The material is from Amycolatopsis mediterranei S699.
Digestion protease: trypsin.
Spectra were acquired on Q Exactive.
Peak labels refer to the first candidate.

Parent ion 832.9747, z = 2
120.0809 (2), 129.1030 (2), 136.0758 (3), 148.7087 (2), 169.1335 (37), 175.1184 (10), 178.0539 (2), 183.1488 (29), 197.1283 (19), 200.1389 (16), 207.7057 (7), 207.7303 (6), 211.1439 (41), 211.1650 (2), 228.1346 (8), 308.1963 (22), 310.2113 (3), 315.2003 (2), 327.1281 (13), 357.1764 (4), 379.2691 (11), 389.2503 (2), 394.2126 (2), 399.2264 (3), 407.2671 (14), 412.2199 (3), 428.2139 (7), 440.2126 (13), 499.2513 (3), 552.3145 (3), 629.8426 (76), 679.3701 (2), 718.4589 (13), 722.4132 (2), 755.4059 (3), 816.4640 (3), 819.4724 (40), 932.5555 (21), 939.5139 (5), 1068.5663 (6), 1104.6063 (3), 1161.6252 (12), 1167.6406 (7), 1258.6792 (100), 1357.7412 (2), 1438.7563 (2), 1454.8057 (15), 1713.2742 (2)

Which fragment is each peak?
136.0758 immonium Y, 169.1335 internal-PV-CO, 175.1184 y1, 183.1488 a2, 197.1283 internal-PV, 211.1439 b2, 308.1963 b3, 310.2113 internal-LPV, 327.1281 internal-PGGD, 379.2691 a4, 389.2503 y3, 407.2671 b4, 440.2126 internal-PGGDL, 552.3145 y4, 629.8426 y12^2, 679.3701 y13^2, 722.4132 y6, 819.4724 y7, 932.5555 y8, 1104.6063 y10, 1161.6252 y11, 1258.6792 y12, 1357.7412 y13, 1454.8057 y14

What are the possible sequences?
PLPVPGGDLPGLYTLR [0.99]

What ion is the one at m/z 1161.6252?
m/z 1161.6252 is y11: the last 11 residues (GGDLPGLYTLR), charge 1+.

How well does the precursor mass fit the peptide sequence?
Error +3.1 ppm vs. calculated m/z 832.9721.